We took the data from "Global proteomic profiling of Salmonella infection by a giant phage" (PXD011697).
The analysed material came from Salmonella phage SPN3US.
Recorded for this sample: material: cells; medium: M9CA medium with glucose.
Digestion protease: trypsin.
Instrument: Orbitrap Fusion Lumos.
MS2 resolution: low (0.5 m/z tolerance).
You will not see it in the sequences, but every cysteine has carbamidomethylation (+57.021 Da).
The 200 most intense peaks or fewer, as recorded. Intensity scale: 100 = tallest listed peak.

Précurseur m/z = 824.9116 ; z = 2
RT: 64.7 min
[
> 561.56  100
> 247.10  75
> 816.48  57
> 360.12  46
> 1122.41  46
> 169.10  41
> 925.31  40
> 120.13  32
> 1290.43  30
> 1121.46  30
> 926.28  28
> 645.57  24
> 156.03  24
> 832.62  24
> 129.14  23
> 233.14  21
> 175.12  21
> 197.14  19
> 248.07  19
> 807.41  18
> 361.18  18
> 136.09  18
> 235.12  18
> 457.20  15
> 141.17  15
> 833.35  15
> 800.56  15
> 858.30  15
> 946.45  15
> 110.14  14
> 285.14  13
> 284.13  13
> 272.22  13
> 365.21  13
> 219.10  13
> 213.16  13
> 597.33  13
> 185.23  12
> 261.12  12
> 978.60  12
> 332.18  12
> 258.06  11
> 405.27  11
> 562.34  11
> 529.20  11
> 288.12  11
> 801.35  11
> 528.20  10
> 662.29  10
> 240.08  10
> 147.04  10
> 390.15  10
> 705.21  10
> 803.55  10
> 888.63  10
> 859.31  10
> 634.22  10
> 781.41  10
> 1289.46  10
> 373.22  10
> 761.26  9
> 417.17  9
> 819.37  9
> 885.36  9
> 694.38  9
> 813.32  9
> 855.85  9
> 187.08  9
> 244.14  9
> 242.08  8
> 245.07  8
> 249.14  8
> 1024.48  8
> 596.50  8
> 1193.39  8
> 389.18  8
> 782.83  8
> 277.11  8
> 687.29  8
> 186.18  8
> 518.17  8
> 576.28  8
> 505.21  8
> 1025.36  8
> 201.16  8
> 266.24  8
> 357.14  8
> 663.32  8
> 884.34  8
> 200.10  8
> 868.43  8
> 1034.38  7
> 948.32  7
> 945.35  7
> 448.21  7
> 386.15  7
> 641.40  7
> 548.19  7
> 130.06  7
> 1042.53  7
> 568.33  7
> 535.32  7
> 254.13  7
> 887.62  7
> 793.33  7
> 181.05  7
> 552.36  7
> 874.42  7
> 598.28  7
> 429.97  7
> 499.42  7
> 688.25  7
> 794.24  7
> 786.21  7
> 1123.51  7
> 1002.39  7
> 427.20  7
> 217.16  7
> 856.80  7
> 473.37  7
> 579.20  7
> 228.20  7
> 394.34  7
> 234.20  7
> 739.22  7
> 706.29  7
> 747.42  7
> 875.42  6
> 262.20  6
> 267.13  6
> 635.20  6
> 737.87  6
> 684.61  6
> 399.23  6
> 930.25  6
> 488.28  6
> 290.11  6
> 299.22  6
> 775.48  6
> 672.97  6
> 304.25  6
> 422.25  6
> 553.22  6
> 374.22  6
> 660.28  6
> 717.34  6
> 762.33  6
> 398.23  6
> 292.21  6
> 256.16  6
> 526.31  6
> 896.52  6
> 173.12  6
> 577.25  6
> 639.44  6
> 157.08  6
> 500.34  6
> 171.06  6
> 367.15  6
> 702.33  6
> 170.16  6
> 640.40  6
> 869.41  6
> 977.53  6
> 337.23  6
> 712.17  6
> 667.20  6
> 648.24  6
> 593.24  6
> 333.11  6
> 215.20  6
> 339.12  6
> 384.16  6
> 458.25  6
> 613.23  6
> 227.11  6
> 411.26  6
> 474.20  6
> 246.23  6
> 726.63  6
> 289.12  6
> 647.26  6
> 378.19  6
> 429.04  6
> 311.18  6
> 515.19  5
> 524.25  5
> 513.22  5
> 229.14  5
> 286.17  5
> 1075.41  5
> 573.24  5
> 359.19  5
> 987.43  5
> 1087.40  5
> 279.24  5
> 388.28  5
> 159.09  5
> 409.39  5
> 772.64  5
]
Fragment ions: y1 at 175.12, y2 at 272.22, y3 at 373.22, y5 at 634.22, y6 at 705.21, y7 at 868.43, y8 at 925.31, y9 at 1024.48, y10 at 1121.46, y10 2+ at 561.56, y12 at 1289.46, b2 at 247.10, b3 at 360.12, b4 at 457.20, b5 at 528.20, b8 at 781.41, y2-H2O at 254.13, y6-H2O at 687.29, a2 at 219.10, a3 at 332.18, a6 at 597.33, immonium Y at 136.09, b4 isotope at 458.25, y8 isotope at 926.28
Sequence: [Delta:H(2)C(2)]-YGLPAPVGYACTTPR
Reliability: very likely, 85%
Next best: another sequence or form (long shot, 15%)
Modified residues: an acetaldehyde adduct on the N-terminus | Monoisotopic mass: 1647.8079 Da | Precursor error: +0.4 ppm | Explained intensity: 24% | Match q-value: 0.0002 | Residues whose order the peaks leave open: Y1-G2, C11-T12